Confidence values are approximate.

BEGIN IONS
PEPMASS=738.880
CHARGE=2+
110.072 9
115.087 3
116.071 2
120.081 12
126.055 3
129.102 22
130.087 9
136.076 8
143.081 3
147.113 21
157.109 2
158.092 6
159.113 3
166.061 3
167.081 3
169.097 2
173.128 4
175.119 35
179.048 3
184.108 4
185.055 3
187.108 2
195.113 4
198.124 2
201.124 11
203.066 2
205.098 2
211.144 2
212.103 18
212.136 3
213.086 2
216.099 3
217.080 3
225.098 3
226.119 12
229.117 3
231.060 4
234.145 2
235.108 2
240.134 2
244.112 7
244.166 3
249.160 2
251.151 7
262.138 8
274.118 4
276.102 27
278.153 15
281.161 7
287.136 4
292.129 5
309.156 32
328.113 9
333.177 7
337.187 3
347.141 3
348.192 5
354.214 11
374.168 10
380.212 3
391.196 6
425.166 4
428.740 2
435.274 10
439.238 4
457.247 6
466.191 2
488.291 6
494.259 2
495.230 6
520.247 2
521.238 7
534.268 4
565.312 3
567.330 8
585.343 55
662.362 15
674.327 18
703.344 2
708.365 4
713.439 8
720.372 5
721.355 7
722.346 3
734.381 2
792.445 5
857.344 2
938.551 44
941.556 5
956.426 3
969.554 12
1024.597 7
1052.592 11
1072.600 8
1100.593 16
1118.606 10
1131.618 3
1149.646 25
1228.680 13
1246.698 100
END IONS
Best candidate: DDPPNPQKPPLMK
Estimated probability: 0.99
PTMs: none | Formula: C65H105N17O20S | Theoretical neutral mass: 1475.7442 Da | Intensity explained: 46% | Bonds covered: 9 of 12 | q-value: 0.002 | Measured neutral mass: 1475.745 Da | Stretches of unproven order: P6-Q7, P10-L11
Assignments:
129.102: y1-H2O
130.087: y1-NH3
147.113: y1
203.066: a2
231.060: b2
278.153: y2
309.156: internal-PPN
328.113: b3
354.214: internal-PQK
425.166: b4
439.238: internal-PPLM
488.291: y4
534.268: internal-PPNPQ
565.312: internal-PNPQK
585.343: y5
662.362: internal-PPNPQK
713.439: y6
938.551: y8
1052.592: y9
1149.646: y10
1246.698: y11

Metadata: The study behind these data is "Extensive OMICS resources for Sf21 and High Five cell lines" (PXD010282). The study's record names Spodoptera frugiperda and Trichoplusia ni. Experimental condition: strain: Sf21; material: cells; extract: tryptic peptides, high pH reversed-phase prefractionated; method: MaxQuant Andromeda peak list, HCD FTMS. Proteins were digested with trypsin. Processing: isotope clusters collapsed and converted to charge 1; other peaks left as measured.